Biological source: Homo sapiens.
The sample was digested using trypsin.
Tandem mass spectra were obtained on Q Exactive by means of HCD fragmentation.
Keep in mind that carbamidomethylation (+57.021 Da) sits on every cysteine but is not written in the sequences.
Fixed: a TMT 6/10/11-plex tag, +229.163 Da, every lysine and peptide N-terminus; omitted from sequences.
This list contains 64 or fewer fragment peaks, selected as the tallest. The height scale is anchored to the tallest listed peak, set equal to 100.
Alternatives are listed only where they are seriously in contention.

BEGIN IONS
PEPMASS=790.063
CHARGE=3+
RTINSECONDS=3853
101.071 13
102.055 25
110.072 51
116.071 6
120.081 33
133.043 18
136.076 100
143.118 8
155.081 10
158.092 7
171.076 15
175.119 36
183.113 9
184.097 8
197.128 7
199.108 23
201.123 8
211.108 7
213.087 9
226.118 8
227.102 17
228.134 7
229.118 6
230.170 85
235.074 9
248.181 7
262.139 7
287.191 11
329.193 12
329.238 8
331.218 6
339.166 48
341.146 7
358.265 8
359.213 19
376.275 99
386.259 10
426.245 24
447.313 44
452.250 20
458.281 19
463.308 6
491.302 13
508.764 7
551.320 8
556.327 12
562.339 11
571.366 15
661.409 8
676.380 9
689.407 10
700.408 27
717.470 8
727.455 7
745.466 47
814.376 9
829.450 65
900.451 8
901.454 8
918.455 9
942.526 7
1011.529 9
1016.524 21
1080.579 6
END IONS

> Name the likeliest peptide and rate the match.
* EVLEEISCYPENNDAK | 0.99

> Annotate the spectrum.
102.055 = immonium E | 133.043 = immonium C(cam) | 136.076 = immonium Y | 230.170 = whole tag | 331.218 = a1+ | 341.146 = internal-PEN | 358.265 = y1-H2O+ | 359.213 = b1+ | 376.275 = y1+ | 447.313 = y2+ | 458.281 = b2+ | 508.764 = y7++ | 562.339 = y3+ | 571.366 = b3+ | 676.380 = y4+ | 700.408 = b4+ | 829.450 = b5+ | 901.454 = y6-H2O+ | 942.526 = b6+ | 1016.524 = y7+

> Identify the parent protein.
Peripheral plasma membrane protein CASK (CASK, O14936), residues 411 to 426.

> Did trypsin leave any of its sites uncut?
Zero missed sites.

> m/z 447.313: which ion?
The peak at m/z 447.313 is y2+: the last 2 residues (AK), charge 1+.